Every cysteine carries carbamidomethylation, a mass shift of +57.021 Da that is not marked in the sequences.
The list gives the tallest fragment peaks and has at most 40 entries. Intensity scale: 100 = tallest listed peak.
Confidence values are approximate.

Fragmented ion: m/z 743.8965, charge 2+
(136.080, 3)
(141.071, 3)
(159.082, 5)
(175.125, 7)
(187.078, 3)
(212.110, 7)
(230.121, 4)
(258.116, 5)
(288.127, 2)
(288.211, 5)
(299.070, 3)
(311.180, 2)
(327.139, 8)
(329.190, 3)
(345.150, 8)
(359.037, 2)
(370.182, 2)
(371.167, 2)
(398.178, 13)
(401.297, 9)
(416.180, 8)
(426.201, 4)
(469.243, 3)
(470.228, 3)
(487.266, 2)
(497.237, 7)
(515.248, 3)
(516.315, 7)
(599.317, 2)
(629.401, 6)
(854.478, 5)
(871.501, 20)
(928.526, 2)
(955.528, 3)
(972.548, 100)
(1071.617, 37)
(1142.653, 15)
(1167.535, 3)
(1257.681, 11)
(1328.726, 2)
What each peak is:
516.32: y4
629.40: y5 +L
871.50: y7 +QN
972.55: y8 +T
1071.62: y9 +V
1142.65: y10 +A
1257.68: y11 +D
1328.73: y12 +A
416.18: b5
515.25: b6 +V
854.48: y7-NH3
955.53: y8-NH3
497.24: b6-H2O
Sequence: GTADAVTQNLDIIR
Confidence: 0.99
Mods: none
Calculated mass: 1485.7787 Da
Intensity explained: 66%
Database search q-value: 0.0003
Neutral mass: 1485.778 Da

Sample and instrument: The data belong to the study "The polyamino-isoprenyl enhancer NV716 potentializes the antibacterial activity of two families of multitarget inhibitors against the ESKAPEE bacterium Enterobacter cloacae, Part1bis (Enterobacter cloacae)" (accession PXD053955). Sample species: Enterobacter cloacae. The digestion used trypsin. For these measurements the instrument was Q Exactive Plus. These are deconvoluted peaks, so an ion of higher charge, the precursor included, can appear at its 1+ m/z.